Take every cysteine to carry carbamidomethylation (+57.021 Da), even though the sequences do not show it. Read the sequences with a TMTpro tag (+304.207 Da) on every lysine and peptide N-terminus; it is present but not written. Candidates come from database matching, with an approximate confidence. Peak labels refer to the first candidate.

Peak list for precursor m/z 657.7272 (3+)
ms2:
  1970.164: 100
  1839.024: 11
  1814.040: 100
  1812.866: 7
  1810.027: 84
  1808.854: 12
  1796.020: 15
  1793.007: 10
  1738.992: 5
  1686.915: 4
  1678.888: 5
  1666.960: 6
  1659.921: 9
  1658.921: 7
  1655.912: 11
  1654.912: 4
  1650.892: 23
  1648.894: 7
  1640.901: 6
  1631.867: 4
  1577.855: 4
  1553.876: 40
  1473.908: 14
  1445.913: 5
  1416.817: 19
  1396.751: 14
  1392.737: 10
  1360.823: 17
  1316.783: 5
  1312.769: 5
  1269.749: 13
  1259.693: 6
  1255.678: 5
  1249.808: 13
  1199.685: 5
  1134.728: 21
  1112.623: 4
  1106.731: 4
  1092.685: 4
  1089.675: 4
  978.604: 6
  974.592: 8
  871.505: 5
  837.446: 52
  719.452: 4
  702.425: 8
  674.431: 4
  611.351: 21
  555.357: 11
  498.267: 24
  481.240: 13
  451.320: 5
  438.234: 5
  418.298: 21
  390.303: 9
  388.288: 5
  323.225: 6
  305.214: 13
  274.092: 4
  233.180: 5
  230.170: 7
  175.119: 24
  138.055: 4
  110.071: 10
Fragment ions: 175.12 = y1; 498.27 = y4; 611.35 = y5; 837.45 = y7; 1269.75 = y8; 1416.82 = y9; 1553.88 = y10; 418.30 = b1; 555.36 = b2; 702.43 = b3; 1134.73 = b4; 1360.82 = b6; 1473.91 = b7; 481.24 = y4-NH3; 390.30 = a1; 674.43 = a3; 1106.73 = a4; 1445.91 = a7; 110.07 = H immonium; 305.21 = tag ion
Likeliest peptide: IHFKPELPPER [0.99]
PTMs: only the fixed ones
Formula: C80[13C]14H149N19[15N]4O22
Theoretical neutral mass: 1970.1599 Da
Matched intensity: 38%
Bonds covered: 7 of 10
Measured neutral mass: 1970.160 Da

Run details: Material from Rattus norvegicus was analysed. Conditions of this sample: material: hippocampus; time: aged (70 weeks old at start); tmt mix: ethanol gavage and water gavage rats; fraction: 12. Proteolysis: trypsin. Tandem mass spectra were obtained on Q Exactive HF.